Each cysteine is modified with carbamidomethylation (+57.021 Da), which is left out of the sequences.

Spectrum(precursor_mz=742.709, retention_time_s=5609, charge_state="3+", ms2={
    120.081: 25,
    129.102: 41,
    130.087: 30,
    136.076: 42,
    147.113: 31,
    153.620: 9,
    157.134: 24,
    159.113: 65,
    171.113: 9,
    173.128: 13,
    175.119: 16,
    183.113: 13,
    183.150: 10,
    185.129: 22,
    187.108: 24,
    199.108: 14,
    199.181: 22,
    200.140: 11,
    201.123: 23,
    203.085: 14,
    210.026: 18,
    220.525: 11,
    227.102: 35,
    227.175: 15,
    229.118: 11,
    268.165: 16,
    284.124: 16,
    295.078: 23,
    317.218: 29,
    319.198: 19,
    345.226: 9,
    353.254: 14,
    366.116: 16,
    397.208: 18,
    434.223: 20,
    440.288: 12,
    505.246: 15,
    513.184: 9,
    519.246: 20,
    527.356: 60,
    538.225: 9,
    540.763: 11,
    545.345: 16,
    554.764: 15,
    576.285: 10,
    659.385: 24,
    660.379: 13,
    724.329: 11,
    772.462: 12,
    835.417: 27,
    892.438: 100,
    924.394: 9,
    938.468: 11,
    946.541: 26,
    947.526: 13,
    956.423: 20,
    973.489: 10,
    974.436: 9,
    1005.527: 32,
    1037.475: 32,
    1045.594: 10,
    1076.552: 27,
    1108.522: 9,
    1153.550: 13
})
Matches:
  M[+15.9949]M[+15.9949]AFKPDALIALGGGSSIDATK, near certain, 99%
Formula: C96H160N24O32S2
Theoretical neutral mass: 2225.1072 Da
Backbone bonds with an ion: 12 of 21
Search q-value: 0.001
Observed mass: 2225.105 Da
Stretches of unproven order: K5-A8, G14-I18, A20-T21
Peak assignments: 120.08 (F immonium), 129.10 (y(1)-H2O), 130.09 (y(1)-NH3), 147.11 (y(1)), 284.12 (int. PDA), 295.08 (b(2)), 319.20 (y(3)), 366.12 (b(3)), 397.21 (int. PDAL), 434.22 (y(4)), 513.18 (b(4)), 519.25 (b(9)^2), 835.42 (y(9)), 892.44 (y(10)), 924.39 (b(8)), 1005.53 (y(11)), 1037.48 (b(9)), 1076.55 (y(12))

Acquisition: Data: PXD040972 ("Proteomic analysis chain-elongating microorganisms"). Proteolysis was carried out with trypsin. Measured on Q Exactive (HCD).